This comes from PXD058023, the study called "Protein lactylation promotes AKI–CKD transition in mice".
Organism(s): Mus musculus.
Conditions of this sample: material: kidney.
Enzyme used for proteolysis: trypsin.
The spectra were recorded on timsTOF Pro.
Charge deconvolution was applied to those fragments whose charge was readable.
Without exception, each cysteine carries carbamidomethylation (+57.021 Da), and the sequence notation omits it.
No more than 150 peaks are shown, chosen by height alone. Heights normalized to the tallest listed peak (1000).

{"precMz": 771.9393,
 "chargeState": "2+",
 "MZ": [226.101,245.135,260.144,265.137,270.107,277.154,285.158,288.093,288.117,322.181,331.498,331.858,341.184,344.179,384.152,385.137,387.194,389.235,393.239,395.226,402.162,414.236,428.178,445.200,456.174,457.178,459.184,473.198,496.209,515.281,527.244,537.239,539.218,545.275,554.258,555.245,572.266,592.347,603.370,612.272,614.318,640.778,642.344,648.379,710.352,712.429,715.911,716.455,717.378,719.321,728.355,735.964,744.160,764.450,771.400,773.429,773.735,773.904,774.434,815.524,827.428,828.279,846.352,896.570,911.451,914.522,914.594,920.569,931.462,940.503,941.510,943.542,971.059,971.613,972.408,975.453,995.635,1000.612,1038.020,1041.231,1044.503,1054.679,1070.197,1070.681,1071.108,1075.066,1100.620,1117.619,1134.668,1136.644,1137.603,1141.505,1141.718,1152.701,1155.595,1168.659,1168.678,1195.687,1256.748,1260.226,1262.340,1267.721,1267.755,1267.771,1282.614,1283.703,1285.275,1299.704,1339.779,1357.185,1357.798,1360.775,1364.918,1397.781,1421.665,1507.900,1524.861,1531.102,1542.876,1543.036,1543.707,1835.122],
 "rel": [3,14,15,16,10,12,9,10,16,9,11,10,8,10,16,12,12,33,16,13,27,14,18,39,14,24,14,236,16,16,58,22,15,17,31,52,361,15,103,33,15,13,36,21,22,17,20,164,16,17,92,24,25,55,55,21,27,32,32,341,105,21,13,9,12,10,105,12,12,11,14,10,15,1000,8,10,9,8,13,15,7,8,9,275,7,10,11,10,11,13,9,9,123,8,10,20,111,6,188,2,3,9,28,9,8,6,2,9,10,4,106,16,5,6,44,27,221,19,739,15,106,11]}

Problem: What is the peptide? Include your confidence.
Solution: NATDAVGVVLK(+86.04)ELK
Estimated confidence: 0.90

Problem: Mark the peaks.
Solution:
389.235: y3
603.370: y4
716.455: y5
815.524: y6
914.594: y7
971.613: y8
1070.681: y9
1141.718: y10
1256.748: y11
1357.798: y12
402.162: b4
473.198: b5
572.266: b6
728.355: b8
827.428: b9
940.503: b10
642.344: b12²⁺
896.570: y7-H2O
1339.779: y12-H2O
270.107: b3-NH3
384.152: b4-H2O
385.137: b4-NH3
456.174: b5-NH3
554.258: b6-H2O
555.245: b6-NH3
612.272: b7-NH3
710.352: b8-H2O
1136.644: b11-H2O
1137.603: b11-NH3
1542.876: precursor
288.117: ATD internal
344.179: K(+86.04)E internal